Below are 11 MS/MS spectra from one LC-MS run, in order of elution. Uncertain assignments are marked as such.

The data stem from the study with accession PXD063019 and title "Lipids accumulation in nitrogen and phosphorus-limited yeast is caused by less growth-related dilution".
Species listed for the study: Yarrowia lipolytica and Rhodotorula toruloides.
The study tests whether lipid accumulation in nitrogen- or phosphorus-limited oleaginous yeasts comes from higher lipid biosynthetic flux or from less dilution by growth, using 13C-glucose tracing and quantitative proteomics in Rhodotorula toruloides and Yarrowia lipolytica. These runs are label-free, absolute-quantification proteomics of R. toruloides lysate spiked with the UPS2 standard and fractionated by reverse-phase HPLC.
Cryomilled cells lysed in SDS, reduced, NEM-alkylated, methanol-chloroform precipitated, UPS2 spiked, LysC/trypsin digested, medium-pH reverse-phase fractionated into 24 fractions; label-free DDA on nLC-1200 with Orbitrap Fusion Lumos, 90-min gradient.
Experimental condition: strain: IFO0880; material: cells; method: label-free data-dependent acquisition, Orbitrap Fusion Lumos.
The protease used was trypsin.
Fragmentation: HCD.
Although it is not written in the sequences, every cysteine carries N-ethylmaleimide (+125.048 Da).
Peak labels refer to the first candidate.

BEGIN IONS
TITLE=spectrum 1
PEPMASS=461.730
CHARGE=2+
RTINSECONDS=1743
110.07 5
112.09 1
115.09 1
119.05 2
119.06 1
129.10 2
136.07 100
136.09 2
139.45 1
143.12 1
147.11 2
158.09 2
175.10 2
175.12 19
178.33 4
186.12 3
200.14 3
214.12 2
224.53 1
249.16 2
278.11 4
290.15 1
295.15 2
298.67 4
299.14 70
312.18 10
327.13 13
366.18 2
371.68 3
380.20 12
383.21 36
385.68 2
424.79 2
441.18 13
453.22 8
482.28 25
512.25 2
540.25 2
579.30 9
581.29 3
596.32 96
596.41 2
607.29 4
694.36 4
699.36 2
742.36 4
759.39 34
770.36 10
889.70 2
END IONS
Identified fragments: 175.12 y(1) +R; 312.18 y(2) +H; 383.21 y(3) +A; 482.28 y(4) +V; 596.32 y(5) +N; 298.67 y(5)++; 759.39 y(6) +Y; 380.20 y(6)++; 327.13 b(2) +YY; 441.18 b(3) +N; 540.25 b(4) +V; 158.09 y(1)-NH3; 295.15 y(2)-NH3; 579.30 y(5)-NH3; 290.15 y(5)-NH3++; 742.36 y(6)-NH3; 371.68 y(6)-NH3++; 299.14 a(2); 453.22 precursor-NH3++; 186.12 int. NV-CO; 214.12 int. NV; 278.11 int. YN; 110.07 imm(H); 112.09 imm(R-NH3); 136.07 imm(Y)
Suggested sequence: YYNVAHR (0.99)

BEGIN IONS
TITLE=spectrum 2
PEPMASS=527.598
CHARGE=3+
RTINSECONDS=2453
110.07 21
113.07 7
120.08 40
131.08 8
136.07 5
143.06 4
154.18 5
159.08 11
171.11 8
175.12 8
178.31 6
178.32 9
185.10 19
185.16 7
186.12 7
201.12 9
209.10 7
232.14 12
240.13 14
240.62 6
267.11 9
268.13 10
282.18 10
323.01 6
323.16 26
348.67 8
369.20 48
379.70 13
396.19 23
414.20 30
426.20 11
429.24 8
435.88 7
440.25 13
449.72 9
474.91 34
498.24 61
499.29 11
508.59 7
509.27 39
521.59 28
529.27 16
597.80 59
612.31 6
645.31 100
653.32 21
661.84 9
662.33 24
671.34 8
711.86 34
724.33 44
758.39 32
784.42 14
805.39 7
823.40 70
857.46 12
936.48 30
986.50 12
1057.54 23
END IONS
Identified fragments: 175.12 y(1) +R; 232.14 y(2) +G; 369.20 y(3) +H; 185.10 y(3)++; 498.24 y(4) +E; 645.31 y(5) +F; 323.16 y(5)++; 758.39 y(6) +L; 379.70 y(6)++; 857.46 y(7) +V; 429.24 y(7)++; 986.50 y(8) +E; 1057.54 y(9) +A; 529.27 y(9)++; 597.80 y(10)++ +H; 662.33 y(11)++ +E; 711.86 y(12)++ +V; 474.91 y(12)+++; 508.59 y(13)+++ +T; 159.08 b(2) +GT; 724.33 b(7); 823.40 b(8) +V; 936.48 b(9) +L; 240.62 y(4)-H2O++; 653.32 y(11)-H2O++; 240.13 b(3)-H2O; 805.39 b(8)-H2O; 131.08 a(2); 521.59 precursor-H2O+++; 201.12 int. TV; 209.10 int. HA; 267.11 int. EH; 110.07 imm(H); 120.08 imm(F)
Suggested sequence: GTVEHAEVLFEHGR (0.99)

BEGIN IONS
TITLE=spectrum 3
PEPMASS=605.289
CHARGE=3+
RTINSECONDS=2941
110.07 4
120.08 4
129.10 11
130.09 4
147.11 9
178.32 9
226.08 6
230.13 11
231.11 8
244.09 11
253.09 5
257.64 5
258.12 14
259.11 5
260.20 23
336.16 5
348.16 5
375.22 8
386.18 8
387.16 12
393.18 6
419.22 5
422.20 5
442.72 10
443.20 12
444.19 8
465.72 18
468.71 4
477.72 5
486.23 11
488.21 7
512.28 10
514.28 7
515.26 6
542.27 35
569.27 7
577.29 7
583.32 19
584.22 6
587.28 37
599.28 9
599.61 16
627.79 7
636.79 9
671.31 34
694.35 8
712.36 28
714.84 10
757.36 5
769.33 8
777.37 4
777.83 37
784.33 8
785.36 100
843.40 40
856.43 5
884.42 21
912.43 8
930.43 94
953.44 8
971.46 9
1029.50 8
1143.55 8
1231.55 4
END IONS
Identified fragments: nothing assigned
Suggested sequence: not identified

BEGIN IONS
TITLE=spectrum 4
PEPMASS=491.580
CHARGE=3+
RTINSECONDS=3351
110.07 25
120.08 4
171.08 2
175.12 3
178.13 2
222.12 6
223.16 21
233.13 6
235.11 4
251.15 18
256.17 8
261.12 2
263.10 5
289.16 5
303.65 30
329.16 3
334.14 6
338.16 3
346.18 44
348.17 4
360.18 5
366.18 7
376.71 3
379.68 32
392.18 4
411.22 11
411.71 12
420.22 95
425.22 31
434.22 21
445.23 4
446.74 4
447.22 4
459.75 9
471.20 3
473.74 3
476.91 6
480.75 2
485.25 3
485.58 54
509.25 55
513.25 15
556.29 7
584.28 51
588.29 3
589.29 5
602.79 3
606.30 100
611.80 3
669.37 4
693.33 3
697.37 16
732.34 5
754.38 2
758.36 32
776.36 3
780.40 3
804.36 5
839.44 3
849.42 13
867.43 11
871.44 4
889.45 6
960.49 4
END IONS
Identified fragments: 175.12 y(1) +R; 289.16 y(3) +GG; 346.18 y(4) +G; 509.25 y(5) +Y; 606.30 y(6) +P; 303.65 y(6)++; 693.33 y(7) +S; 776.36 y(8) +T[-18.0106]; 889.45 y(9) +L; 445.23 y(9)++; 960.49 y(10) +A; 480.75 y(10)++; 611.80 y(12)++ +DF; 251.15 b(2) +HI; 366.18 b(3) +D; 513.25 b(4) +F; 584.28 b(5) +A; 697.37 b(6) +L; 780.40 b(7) +T[-18.0106]; 867.43 b(8) +S; 434.22 b(8)++; 329.16 y(4)-NH3; 338.16 y(7)-H2O++; 758.36 y(8)-H2O; 379.68 y(8)-H2O++; 871.44 y(9)-H2O; 602.79 y(12)-H2O++; 348.17 b(3)-H2O; 849.42 b(8)-H2O; 425.22 b(8)-H2O++; 473.74 b(9)-H2O++; 223.16 a(2); 485.25 a(4); 556.29 a(5); 669.37 a(6); 839.44 a(8); 485.58 precursor-H2O+++; 171.08 int. T[-18.0106]S; 233.13 int. PY-CO; 235.11 int. DF-CO; 261.12 int. PY; 263.10 int. DF; 334.14 int. DFA; 447.22 int. IDFA; 110.07 imm(H); 120.08 imm(F)
Suggested sequence: HIDFALT[-18.0106]SPYGGGR (0.70); or HIDFALTS[-18.0106]PYGGGR (0.15)

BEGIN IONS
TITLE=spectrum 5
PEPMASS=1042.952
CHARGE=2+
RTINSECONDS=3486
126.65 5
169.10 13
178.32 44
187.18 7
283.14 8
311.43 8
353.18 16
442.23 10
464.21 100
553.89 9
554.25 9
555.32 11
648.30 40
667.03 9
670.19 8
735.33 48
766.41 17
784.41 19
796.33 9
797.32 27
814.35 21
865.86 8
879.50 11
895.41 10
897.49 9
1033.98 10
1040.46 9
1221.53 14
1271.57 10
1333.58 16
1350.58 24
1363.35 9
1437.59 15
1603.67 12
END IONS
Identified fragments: 464.21 y(5); 648.30 y(7) +PS; 735.33 y(8) +S; 1271.57 y(12); 814.35 b(7); 1221.53 b(10) +PFY; 1350.58 b(11) +E; 1437.59 b(12) +S; 796.33 b(7)-H2O; 797.32 b(7)-NH3; 1040.46 b(9)-H2O; 1603.67 b(14)-H2O; 169.10 int. PA; 283.14 int. PAGG; 353.18 int. PSPA
Suggested sequence: QHFASQDPFYESPSPAGGY (0.90)

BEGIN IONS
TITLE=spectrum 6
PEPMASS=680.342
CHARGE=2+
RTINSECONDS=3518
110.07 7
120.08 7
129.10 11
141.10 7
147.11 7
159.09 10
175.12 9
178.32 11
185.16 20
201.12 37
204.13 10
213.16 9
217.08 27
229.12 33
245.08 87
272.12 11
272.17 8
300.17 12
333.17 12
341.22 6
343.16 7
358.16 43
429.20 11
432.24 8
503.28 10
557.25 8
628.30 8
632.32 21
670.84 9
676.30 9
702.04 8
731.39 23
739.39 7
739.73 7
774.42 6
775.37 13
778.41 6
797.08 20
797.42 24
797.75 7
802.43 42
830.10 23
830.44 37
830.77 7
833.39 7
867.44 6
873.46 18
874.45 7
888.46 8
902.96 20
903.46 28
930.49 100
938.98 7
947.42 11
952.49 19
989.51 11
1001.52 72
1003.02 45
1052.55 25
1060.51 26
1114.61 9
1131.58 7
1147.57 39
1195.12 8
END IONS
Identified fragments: 147.11 y(1) +K; 204.13 y(2) +G; 333.17 y(3) +E; 432.24 y(4) +V; 503.28 y(5) +A; 632.32 y(6) +E; 731.39 y(7) +V; 802.43 y(8) +A; 873.46 y(9) +A; 930.49 y(10) +G; 1001.52 y(11) +A; 1114.61 y(12) +L; 245.08 b(2) +DE; 358.16 b(3) +L; 429.20 b(4) +A; 557.25 b(6) +GA; 628.30 b(7) +A; 129.10 y(1)-H2O; 217.08 a(2); 670.84 precursor-H2O++; 201.12 int. VE-CO; 229.12 int. VE
Suggested sequence: DELAGAAVEAVEGK picked at isotope +1 (0.99)

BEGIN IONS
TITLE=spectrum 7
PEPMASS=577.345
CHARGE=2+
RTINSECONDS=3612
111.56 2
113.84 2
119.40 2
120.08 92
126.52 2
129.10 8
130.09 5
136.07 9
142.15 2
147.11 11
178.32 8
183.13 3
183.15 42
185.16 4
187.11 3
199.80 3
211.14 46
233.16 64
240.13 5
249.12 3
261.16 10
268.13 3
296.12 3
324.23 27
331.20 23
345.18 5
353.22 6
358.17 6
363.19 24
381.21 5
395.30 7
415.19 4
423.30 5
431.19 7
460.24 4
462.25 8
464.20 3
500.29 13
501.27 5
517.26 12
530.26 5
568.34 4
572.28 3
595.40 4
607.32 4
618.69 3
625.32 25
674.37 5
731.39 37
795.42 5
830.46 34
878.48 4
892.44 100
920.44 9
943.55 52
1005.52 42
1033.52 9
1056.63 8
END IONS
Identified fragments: 147.11 y(1) +K; 331.20 y(3) +PS; 460.24 y(4) +E; 674.37 y(6) +TL; 731.39 y(7) +G; 830.46 y(8) +V; 943.55 y(9) +L; 1056.63 y(10) +L; 211.14 b(2) +PL; 324.23 b(3) +L; 423.30 b(4) +V; 129.10 y(1)-H2O; 130.09 y(1)-NH3; 183.15 a(2); 395.30 a(4); 568.34 precursor-H2O++
Suggested sequence: PLLVGTLEPSK (0.99)

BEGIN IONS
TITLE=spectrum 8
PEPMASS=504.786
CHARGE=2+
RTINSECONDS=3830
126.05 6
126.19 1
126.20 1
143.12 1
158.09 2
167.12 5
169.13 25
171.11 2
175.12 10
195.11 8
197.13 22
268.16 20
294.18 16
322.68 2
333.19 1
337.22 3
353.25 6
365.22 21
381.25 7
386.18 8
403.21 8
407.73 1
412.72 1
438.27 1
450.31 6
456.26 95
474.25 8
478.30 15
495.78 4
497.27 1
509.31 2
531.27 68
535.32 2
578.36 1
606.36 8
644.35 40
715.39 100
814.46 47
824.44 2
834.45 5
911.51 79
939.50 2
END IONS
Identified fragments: 175.12 y(1) +R; 403.21 y(3) +PM; 474.25 y(4) +A; 531.27 y(5) +G; 644.35 y(6) +I; 322.68 y(6)++; 715.39 y(7) +A; 814.46 y(8) +V; 407.73 y(8)++; 911.51 y(9) +P; 456.26 y(9)++; 195.11 b(2) +PP; 294.18 b(3) +V; 365.22 b(4) +A; 478.30 b(5) +I; 535.32 b(6) +G; 606.36 b(7) +A; 834.45 b(9) +PM; 158.09 y(1)-NH3; 386.18 y(3)-NH3; 167.12 a(2); 337.22 a(4); 450.31 a(5); 578.36 a(7); 495.78 precursor-H2O++; 143.12 int. VA-CO; 169.13 int. PV-CO; 171.11 int. VA; 197.13 int. PV; 268.16 int. PVA; 381.25 int. PVAI; 438.27 int. PVAIG; 509.31 int. PVAIGA
Suggested sequence: PPVAIGAPMR (0.99)

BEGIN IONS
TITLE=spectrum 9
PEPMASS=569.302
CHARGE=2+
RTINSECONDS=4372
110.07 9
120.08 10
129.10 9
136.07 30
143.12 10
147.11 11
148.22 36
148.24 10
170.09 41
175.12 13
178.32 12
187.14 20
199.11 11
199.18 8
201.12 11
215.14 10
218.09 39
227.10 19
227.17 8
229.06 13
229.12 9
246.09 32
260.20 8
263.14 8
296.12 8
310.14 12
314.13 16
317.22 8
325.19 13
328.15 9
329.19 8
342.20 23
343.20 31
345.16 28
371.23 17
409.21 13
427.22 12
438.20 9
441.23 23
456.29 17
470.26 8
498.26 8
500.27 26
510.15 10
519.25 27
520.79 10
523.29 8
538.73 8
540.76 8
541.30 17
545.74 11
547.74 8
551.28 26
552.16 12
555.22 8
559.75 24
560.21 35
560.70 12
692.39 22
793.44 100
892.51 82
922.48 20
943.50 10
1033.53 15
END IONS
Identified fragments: 147.11 y(1) +K; 260.20 y(2) +L; 317.22 y(3) +G; 692.39 y(6) +FVE; 793.44 y(7) +T; 892.51 y(8) +V; 246.09 b(2) +NM; 345.16 b(3) +V; 129.10 y(1)-H2O; 229.06 b(2)-NH3; 218.09 a(2); 120.08 imm(F)
Suggested sequence: NMVTFVEGLK (0.99)

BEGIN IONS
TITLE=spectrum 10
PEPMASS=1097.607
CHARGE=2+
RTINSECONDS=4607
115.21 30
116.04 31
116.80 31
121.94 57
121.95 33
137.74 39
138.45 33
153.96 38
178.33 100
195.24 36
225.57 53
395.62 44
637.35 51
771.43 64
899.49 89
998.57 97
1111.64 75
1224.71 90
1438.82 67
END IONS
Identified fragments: 771.43 y(9); 899.49 y(11) +GA; 998.57 y(12) +V; 1111.64 y(13) +I; 1224.71 y(14) +L; 1438.82 y(16) +DV
Suggested sequence: ATAPTQSVDVLIVGAGPTGLGAAK (0.90)

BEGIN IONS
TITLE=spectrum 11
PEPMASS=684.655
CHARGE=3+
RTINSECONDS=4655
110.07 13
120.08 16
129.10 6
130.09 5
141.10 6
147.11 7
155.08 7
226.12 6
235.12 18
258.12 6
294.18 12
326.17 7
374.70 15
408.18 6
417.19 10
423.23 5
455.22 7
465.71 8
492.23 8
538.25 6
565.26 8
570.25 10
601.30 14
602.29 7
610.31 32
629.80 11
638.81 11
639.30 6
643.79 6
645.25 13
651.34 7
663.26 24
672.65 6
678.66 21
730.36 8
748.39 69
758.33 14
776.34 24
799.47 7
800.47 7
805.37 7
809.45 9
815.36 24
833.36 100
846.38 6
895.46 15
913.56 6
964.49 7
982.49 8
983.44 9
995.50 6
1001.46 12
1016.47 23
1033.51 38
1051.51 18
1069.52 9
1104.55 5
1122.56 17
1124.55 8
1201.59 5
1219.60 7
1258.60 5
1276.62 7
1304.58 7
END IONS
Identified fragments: 147.11 y(1) +K; 294.18 y(2) +F; 423.23 y(3) +E; 538.25 y(4) +D; 651.34 y(5) +L; 326.17 y(5)++; 748.39 y(6) +P; 374.70 y(6)++; 895.46 y(7) +F; 982.49 y(8) +S; 1051.51 y(9) +S[-18.0106]; 1122.56 y(10) +A; 1219.60 y(11) +P; 610.31 y(11)++; 1276.62 y(12) +G; 638.81 y(12)++; 235.12 b(2) +HP; 663.26 b(5) +CEA; 776.34 b(6) +L; 833.36 b(7) +G; 417.19 b(7)++; 465.71 b(8)++ +P; 1001.46 b(9) +A; 1304.58 b(12) +S[-18.0106]SF; 129.10 y(1)-H2O; 130.09 y(1)-NH3; 1033.51 y(9)-H2O; 1201.59 y(11)-H2O; 601.30 y(11)-H2O++; 1258.60 y(12)-H2O; 645.25 b(5)-H2O; 758.33 b(6)-H2O; 815.36 b(7)-H2O; 408.18 b(7)-H2O++; 983.44 b(9)-H2O; 492.23 b(9)-H2O++; 570.25 b(11)-H2O++; 643.79 b(12)-H2O++; 805.37 a(7); 678.66 precursor-H2O+++; 155.08 int. GP; 226.12 int. GPA; 455.22 int. PLDE; 602.29 int. PLDEF; 110.07 imm(H); 120.08 imm(F)
Suggested sequence: HPCEALGPAS[-18.0106]SFPLDEFK (0.65); or HPCEALGPASS[-18.0106]FPLDEFK (0.20); or another sequence or form (0.15)